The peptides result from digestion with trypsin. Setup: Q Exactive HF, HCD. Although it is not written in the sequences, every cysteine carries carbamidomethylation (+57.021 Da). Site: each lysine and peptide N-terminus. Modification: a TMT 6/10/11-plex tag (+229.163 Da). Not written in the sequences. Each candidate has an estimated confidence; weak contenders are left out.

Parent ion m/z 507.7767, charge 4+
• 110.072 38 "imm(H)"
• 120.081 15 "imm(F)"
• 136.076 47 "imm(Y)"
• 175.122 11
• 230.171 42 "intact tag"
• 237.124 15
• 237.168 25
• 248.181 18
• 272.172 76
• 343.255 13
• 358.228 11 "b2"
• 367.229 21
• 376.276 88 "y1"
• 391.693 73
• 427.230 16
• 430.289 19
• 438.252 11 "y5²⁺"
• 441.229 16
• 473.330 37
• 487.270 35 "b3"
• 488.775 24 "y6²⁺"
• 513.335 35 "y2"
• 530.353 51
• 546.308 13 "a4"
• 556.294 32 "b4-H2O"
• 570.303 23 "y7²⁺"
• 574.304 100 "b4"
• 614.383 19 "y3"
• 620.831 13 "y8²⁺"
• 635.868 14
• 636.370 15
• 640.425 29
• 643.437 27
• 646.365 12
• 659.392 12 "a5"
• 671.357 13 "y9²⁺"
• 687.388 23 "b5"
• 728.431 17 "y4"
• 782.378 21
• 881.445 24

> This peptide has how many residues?
Peptide length = 14 residues.

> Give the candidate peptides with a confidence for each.
* GAESITTYTFNTHK, high

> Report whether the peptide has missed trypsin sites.
No.